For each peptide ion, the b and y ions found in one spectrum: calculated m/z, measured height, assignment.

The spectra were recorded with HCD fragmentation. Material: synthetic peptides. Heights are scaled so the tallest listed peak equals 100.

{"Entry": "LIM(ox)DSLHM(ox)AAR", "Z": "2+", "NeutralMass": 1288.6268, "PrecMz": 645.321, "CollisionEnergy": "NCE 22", "moz": [175.119, 227.175, 246.156, 317.193, 374.211, 401.205, 464.229, 489.238, 532.237, 558.265, 576.270, 588.779, 601.287, 714.372, 801.404, 826.413, 916.431, 973.448, 1044.485, 1063.466, 1115.522], "i": [14, 16, 4, 9, 11, 6, 14, 9, 100, 5, 8, 21, 28, 7, 15, 10, 21, 4, 3, 30, 10], "label": ["y1", "b2", "y2", "y3", "b3", "y7²⁺", "y4", "b4", "y9²⁺", "b10²⁺", "b5", "y10²⁺", "y5", "y6", "y7", "b7", "y8", "b8", "b9", "y9", "b10"]}

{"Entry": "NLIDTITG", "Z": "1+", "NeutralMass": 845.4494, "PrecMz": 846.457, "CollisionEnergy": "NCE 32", "moz": [177.087, 228.134, 290.171, 341.218, 391.219, 456.245, 557.293, 670.377, 771.425], "i": [5, 100, 3, 82, 1, 17, 36, 4, 3], "label": ["y2", "b2", "y3", "b3", "y4", "b4", "b5", "b6", "b7"]}

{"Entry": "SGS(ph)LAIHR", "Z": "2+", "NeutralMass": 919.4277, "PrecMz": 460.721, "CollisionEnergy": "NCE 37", "moz": [145.061, 175.119, 248.653, 305.195, 312.059, 312.178, 425.262, 496.299, 609.383], "i": [7, 43, 5, 2, 5, 37, 52, 100, 28], "label": ["b2", "y1", "y4²⁺", "y5²⁺", "b3", "y2", "y3", "y4", "y5"]}

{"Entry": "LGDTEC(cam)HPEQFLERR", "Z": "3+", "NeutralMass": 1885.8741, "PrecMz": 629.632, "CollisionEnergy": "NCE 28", "moz": [166.114, 171.113, 175.119, 286.140, 331.220, 424.741, 516.230, 537.788, 606.318, 686.333, 750.854, 801.378, 813.320, 856.888, 858.892, 887.402, 1039.415], "i": [6, 7, 3, 6, 3, 4, 1, 23, 14, 32, 22, 36, 4, 3, 37, 100, 1], "label": ["y2²⁺", "b2", "y1", "b3", "y2", "y6²⁺", "b5", "y8²⁺", "y9²⁺", "y10²⁺", "y11²⁺", "y12²⁺", "b7", "b14²⁺", "y13²⁺", "y14²⁺", "b9"]}

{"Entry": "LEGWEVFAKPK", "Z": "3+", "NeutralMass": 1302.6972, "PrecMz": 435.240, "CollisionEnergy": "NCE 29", "moz": [147.113, 243.134, 244.166, 295.687, 300.155, 345.221, 372.261, 409.742, 443.298, 486.235, 502.782, 531.293, 590.366, 595.814, 615.277, 689.434, 714.346, 818.477, 1004.556], "i": [6, 34, 63, 14, 7, 3, 22, 3, 41, 6, 8, 33, 100, 18, 14, 50, 2, 42, 2], "label": ["y1", "b2", "y2", "y5²⁺", "b3", "y6²⁺", "y3", "y7²⁺", "y4", "b4", "y8²⁺", "y9²⁺", "y5", "y10²⁺", "b5", "y6", "b6", "y7", "y8"]}